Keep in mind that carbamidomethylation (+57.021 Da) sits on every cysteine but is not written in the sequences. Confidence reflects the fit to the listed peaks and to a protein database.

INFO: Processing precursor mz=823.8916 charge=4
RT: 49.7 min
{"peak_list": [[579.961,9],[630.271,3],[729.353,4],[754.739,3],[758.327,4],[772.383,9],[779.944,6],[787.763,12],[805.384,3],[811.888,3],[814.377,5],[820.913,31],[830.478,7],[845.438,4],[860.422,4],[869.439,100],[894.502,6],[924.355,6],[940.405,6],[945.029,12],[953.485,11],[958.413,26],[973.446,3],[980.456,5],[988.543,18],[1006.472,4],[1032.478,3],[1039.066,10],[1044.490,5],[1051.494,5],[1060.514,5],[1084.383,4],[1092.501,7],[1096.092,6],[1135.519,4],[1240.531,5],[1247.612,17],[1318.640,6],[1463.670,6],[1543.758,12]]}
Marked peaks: 980.456 = y9, 1051.494 = y10, 1247.612 = y12, 1318.640 = y13, 1543.758 = y15, 772.383 = y15++, 820.913 = y16++, 869.439 = y17++, 579.961 = y17+++, 953.485 = y19++, 630.271 = b6, 758.327 = b7, 958.413 = b9, 860.422 = y17-H2O++, 940.405 = b9-H2O
Best match: DADKAEQAEPSSSAPAPPPQAPVASSASEEDKK, good
Modifications: none
Explained intensity: 62%
Cleavages seen: 11 of 32
Protein: methionine--tRNA ligase (BN1205_083160, B9QDZ9)

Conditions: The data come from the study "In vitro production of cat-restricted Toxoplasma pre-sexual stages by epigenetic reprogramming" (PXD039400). The study's record names Homo sapiens and Toxoplasma gondii RH. Sample conditions: strain: RH AP2XII-1 mAID / AP2XI-2 mAID; material: infected human foreskin fibroblast cells; genotype: AP2XII-1 and AP2XI-2 conditional double knockdown (auxin-inducible degron); treatment: indole-3-acetic acid (AP2 depletion); time: 48 h; medium: DMEM with 10% fetal bovine serum. The proteins had been digested by trypsin. Spectra from Q Exactive HF.